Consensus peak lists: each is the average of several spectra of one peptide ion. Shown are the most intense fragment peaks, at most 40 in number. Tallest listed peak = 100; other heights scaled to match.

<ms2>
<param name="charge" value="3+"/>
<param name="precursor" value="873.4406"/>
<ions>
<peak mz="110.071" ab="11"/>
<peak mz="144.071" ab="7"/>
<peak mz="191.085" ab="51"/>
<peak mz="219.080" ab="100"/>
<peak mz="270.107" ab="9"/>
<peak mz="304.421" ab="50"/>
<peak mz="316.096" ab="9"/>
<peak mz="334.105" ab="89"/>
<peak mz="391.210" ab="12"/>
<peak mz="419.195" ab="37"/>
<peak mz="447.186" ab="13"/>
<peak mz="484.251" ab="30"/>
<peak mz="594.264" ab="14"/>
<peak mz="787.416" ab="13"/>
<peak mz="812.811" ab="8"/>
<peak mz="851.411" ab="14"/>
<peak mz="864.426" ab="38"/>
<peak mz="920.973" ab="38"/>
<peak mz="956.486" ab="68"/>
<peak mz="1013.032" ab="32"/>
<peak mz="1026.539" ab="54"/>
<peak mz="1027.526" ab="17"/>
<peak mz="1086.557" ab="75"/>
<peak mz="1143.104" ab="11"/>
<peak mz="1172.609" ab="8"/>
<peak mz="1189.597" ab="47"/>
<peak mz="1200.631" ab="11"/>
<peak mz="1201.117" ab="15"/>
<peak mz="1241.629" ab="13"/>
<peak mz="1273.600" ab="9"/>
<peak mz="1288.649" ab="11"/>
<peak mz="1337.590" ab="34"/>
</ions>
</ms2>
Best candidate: M(+15.99)ADIFIAIGTSGHVYPAAGFVHEAK (prob. 99%)
Modifications: oxidation on M1
Elemental formula: C120H180N30O34S
Matched intensity: 84%
Protein: NAD-dependent protein deacylase (cobB, P75960)
Location: 206-230
Order not fixed by the main ion series: M1-A2, G9-H13, P16-A18, G19-V21, H22-K25
Identified fragments: 484.25 [y4], 787.42 [y7], 1026.54 [y10], 1189.60 [y11], 1288.65 [y12], 864.43 [y17 2+], 920.97 [y18 2+], 956.49 [y19 2+], 1013.03 [y20 2+], 1086.56 [y21 2+], 1143.10 [y22 2+], 1200.63 [y23 2+], 219.08 [b2], 334.11 [b3], 447.19 [b4], 594.26 [b5], 270.11 [b3-CH4SO], 316.10 [b3-H2O], 191.09 [a2], 419.20 [a4], 110.07 [imm. H], 1027.53 [y10 isotope], 1201.12 [y23 2+ isotope]

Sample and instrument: Sample origin: Escherichia coli. Fragmented using HCD.